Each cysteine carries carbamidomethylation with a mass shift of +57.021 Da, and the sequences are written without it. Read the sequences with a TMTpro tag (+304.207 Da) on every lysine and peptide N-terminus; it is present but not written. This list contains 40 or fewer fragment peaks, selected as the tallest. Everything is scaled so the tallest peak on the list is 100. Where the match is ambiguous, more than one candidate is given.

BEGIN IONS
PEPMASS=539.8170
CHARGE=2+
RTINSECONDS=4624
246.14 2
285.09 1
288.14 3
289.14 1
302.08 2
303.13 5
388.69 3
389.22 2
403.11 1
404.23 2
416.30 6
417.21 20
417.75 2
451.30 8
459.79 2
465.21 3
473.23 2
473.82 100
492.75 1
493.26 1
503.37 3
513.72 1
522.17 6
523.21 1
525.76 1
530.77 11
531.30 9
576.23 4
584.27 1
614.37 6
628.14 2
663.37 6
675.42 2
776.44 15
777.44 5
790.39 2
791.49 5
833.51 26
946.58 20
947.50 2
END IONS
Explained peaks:
y2: 246.14
y3: 303.13
y4: 416.30
y5: 576.23
b1: 404.23
b2: 503.37
b3: 663.37
b4: 776.44
b5: 833.51
b6: 946.58
precursor-H2O²⁺: 530.77
b4 isotope: 777.44
b6 isotope: 947.50
Best candidate: VVCIGLN
How sure: firm
Not ruled out: none found
Mods: only the fixed ones; Molecular formula: C41[13C]7H84N10[15N]2O13S; Calculated monoisotopic mass: 1077.6177 Da; Share of listed intensity explained: 36%; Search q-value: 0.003; Observed mass: 1077.619 Da; Residues whose order the peaks leave open: none

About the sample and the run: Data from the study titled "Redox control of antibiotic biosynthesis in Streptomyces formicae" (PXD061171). The specimen is from Streptomyces formicae. Conditions of this sample: material: whole-cell biomass; medium: SFM agar; time: 5 days growth. Proteolysis was carried out with trypsin. MS2 spectra: CID, acquired on Orbitrap Eclipse. Fragment tolerance: 0.5 m/z.